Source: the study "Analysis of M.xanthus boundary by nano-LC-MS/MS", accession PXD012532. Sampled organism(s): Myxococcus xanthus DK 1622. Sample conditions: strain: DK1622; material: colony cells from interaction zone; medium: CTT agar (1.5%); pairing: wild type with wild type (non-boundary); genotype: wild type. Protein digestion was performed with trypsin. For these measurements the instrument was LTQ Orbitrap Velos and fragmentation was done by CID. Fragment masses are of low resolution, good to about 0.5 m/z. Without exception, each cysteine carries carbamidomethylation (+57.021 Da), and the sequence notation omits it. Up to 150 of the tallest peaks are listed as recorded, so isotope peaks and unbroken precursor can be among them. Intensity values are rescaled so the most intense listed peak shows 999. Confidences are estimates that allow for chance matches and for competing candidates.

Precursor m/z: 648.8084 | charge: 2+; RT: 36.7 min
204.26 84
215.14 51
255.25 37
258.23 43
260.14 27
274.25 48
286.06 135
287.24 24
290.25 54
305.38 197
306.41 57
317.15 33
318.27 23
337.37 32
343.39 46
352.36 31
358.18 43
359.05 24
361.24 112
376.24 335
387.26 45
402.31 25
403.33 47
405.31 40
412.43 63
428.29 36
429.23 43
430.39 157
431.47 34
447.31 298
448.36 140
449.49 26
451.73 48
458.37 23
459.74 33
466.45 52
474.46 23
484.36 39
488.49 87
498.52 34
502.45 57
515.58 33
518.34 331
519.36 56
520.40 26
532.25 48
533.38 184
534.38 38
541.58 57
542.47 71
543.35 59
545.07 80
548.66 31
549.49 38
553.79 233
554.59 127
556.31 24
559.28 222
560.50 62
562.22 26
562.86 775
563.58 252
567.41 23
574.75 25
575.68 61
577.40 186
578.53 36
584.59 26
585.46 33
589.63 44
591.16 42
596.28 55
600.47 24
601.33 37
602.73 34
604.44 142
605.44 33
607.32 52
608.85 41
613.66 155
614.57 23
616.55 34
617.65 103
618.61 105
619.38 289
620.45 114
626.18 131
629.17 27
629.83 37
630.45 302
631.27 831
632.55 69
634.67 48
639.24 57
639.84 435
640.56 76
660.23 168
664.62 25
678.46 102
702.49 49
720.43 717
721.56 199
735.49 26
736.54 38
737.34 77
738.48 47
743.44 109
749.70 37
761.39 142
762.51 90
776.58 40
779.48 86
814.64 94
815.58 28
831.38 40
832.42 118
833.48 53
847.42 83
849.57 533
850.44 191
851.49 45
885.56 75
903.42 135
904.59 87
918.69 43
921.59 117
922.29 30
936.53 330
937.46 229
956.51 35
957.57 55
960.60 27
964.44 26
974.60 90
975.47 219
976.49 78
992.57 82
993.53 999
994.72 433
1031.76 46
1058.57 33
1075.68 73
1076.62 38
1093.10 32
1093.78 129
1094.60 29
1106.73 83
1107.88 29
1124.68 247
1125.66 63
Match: ATMGSETTAAATGK, almost certain, 99%
Calculated monoisotopic mass: 1295.6027 Da
Error: -0.4 ppm
Share of listed intensity explained: 51%
Protein: Phosphoenolpyruvate carboxykinase [GTP] (pckG, Q1DCV2)
Location: 433-446
Protein's organism: Myxococcus xanthus
Precursor neutral mass: 1295.602 Da
Order taken from the database: A1-T2, G13-K14
Labelled peaks:
m/z 204.26: y2
m/z 305.38: y3
m/z 361.24: b4
m/z 376.24: y4
m/z 447.31: y5
m/z 518.34: y6
m/z 519.36: y6 iso1
m/z 559.28: b6-H2O
m/z 562.86: y12²⁺
m/z 577.40: b6
m/z 578.53: b6 iso1
m/z 619.38: y7
m/z 620.45: y7 iso1
m/z 639.84: precursor-H2O²⁺
m/z 660.23: b7-H2O
m/z 678.46: b7
m/z 720.43: y8
m/z 721.56: y8 iso1
m/z 761.39: b8-H2O
m/z 762.51: b8-H2O iso1
m/z 779.48: b8
m/z 832.42: b9-H2O or y9-NH3
m/z 849.57: y9
m/z 903.42: b10-H2O
m/z 904.59: b10-H2O iso1
m/z 921.59: b10
m/z 936.53: y10
m/z 937.46: y10 iso1
m/z 992.57: b11
m/z 993.53: y11
m/z 994.72: y11 iso1
m/z 1124.68: y12
m/z 1125.66: y12 iso1